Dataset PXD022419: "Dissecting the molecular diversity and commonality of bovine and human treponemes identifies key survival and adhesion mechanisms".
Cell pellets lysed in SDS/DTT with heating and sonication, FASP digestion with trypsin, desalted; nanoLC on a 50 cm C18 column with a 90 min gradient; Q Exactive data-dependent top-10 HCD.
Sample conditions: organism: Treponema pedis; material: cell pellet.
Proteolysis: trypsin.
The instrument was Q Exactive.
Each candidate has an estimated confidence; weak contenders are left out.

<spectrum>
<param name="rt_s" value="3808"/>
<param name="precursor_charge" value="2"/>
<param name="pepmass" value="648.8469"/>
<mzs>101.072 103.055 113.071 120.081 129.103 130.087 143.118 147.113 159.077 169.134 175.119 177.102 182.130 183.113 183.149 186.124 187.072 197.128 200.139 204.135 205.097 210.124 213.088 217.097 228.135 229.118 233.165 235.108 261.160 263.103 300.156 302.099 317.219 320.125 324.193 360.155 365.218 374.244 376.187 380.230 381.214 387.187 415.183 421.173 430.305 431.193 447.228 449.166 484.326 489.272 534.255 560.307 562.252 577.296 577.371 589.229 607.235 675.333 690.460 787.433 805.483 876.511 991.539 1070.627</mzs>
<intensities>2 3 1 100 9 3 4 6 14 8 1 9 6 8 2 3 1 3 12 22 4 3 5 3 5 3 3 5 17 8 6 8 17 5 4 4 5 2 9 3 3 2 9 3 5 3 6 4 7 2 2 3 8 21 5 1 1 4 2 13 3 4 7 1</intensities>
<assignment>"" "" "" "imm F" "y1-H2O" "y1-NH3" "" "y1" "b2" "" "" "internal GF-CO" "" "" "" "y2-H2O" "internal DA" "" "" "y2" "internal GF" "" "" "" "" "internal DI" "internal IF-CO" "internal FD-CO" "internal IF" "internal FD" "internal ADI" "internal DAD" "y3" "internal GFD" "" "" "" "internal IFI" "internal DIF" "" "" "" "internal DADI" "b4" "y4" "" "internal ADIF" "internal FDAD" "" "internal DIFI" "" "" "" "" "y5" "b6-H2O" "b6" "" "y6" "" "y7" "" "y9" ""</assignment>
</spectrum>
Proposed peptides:
1. TGFDADIFIIGK: very strong
Elemental formula: C61H93N13O18
Precursor mass error: +2.4 ppm
Intensity explained: 66%
Cleavages seen: 10 of 11
Source protein: Antigen p83/100 (TPE_2735, S5ZR96)
Residues: 89-100
Observed mass: 1295.679 Da
Likely co-fragmented peptide: QVLGIPIPDFAK (2+, m/z 649.38): 228.14 = b2, 365.22 = y3, 577.30 = y5, 787.43 = y7, 1070.63 = y10